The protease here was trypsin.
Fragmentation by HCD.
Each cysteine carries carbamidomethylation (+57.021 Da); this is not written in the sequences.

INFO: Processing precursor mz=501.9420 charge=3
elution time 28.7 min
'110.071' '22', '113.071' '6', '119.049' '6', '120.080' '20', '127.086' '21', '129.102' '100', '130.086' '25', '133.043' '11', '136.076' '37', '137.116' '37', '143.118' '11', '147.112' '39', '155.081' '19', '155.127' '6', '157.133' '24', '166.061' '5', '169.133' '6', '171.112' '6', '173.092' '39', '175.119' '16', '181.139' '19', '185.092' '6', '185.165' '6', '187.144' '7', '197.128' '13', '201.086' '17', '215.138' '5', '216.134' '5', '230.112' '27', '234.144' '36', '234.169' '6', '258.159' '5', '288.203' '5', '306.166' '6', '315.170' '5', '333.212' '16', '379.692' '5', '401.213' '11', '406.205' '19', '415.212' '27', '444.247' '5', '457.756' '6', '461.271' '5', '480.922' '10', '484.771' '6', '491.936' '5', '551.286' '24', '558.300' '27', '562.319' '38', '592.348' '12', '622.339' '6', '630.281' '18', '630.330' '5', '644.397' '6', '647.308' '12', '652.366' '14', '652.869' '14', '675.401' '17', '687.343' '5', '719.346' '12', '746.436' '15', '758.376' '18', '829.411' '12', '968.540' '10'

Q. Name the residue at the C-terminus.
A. K, that is, lysine.

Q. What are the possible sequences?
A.
* AESRGEKAITQVSK 99%

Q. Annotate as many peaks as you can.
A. 129.102 is y1-H2O+, 173.092 is a2+, 147.112 is y1+, 562.319 is y5+, 234.144 is y2+, 415.212 is b8++, 130.086 is y1-NH3+, 406.205 is b8-H2O++, 630.281 is b6+, 758.376 is b7+, 675.401 is y6+, 201.086 is b2+, 333.212 is y3+, 746.436 is y7+, 652.869 is y12++ 13C, 652.366 is y12++, 829.411 is b8+, 461.271 is y4+, 379.692 is b7++, 216.134 is y2-H2O+, 444.247 is y4-NH3+

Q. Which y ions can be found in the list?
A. y1, y2, y3, y4, y5, y6, y7 and y12.

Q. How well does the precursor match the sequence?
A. m/z (calc) = 501.9424; error = -0.7 ppm.

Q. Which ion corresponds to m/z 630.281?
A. You are looking at b6+ at m/z 630.281, which corresponds to the first 6 residues (AESRGE), charge 1+.

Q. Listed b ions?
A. b2, b6, b7 and b8.